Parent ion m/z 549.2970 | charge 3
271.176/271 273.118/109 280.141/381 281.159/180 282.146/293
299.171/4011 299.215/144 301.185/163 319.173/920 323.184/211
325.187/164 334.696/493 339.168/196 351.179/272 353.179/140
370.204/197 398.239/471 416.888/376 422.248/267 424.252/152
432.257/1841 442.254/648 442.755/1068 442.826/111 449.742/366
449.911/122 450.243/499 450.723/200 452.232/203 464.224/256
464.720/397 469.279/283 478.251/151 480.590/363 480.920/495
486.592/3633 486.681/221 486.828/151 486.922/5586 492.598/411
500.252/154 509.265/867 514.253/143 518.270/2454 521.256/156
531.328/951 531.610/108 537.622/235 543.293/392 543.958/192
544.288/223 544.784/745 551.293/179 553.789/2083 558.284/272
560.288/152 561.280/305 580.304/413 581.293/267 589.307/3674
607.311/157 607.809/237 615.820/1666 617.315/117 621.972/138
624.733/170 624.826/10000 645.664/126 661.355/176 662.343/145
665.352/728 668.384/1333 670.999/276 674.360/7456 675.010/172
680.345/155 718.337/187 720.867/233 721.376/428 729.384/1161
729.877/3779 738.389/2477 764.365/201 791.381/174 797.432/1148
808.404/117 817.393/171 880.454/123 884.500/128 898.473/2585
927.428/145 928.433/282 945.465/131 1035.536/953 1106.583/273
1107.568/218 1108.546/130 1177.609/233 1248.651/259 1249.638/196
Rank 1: GLQVAAAHTEHVLGSR
Estimated confidence: 0.99
Mods: none; Elemental formula: C70H116N24O22; Mass error: -0.3 ppm; Explained intensity: 71%; Backbone bonds with an ion: 12 of 15; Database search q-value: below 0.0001; Species: Myxococcus xanthus
Peak labels: 271.18 -> a3, 280.14 -> internal AAH, 281.16 -> b3-H2O, 282.15 -> b3-NH3, 299.17 -> b3, 319.17 -> y3, 334.70 -> y6++, 351.18 -> internal AAAH, 398.24 -> b4, 432.26 -> y4, 449.74 -> y8++, 449.91 -> y13+++, 469.28 -> b5, 492.60 -> y14+++, 509.27 -> y9-H2O++, 518.27 -> y9++, 531.33 -> y5, 543.29 -> precursor-H2O+++, 544.78 -> y10-H2O++, 553.79 -> y10++, 558.28 -> b11++, 580.30 -> y11-H2O++, 589.31 -> y11++, 615.82 -> y12-H2O++, 624.83 -> y12++, 665.35 -> y13-H2O++, 668.38 -> y6, 674.36 -> y13++, 729.38 -> y14-H2O++, 729.88 -> y14-NH3++, 738.39 -> y14++, 797.43 -> y7, 898.47 -> y8, 1035.54 -> y9, 1177.61 -> y11, 1248.65 -> y12

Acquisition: Organism of origin: Myxococcus xanthus DK 1622. The sample: strain: DK1622 background; material: cells. Proteolysis was carried out with trypsin. Data were collected with HCD fragmentation on Orbitrap Exploris 480.